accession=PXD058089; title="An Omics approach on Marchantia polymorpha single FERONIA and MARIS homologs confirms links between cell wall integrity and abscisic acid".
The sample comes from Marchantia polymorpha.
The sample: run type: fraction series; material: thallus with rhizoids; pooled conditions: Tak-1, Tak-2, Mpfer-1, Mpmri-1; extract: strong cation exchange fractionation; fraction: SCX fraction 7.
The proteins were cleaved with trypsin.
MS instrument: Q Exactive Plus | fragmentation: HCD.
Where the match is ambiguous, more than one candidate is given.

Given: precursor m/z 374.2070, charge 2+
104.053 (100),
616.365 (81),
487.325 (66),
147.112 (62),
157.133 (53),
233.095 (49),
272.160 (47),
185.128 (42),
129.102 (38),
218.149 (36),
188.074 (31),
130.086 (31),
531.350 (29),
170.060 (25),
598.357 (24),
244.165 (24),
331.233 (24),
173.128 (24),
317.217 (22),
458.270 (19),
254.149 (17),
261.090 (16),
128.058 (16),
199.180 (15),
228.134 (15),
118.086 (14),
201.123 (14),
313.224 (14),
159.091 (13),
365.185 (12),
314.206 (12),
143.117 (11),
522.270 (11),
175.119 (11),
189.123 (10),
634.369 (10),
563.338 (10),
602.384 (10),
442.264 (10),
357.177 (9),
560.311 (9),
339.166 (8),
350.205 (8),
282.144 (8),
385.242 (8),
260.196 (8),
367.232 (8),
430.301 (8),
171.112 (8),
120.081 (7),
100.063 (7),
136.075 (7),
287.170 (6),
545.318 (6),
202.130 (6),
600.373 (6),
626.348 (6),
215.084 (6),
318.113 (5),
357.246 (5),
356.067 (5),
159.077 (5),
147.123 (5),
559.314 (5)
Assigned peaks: 147.11 = y1, 260.20 = y2, 317.22 = y3, 430.30 = y4, 487.33 = y5, 244.17 = y5^2, 616.37 = y6, 261.09 = b2, 318.11 = b3, 129.10 = y1-18, 130.09 = y1-17, 598.36 = y6-18, 233.10 = a2, 143.12 = int GL-28, 171.11 = int GL, 228.13 = int GLG, 357.18 = int EGLG, 104.05 = immonium M
Candidate peptides:
- MEGLGIK (0.99)
Modifications: none
Chemical formula: C32H58N8O10S
Monoisotopic mass: 746.3997 Da
Precursor error: -0.3 ppm
Backbone bonds with an ion: 6 of 6
From protein: Uncharacterized protein (AXG93_606s1090, A0A176VJD7)
Species: Marchantia polymorpha
Measured neutral mass: 746.399 Da
Residues the ladder does not order: none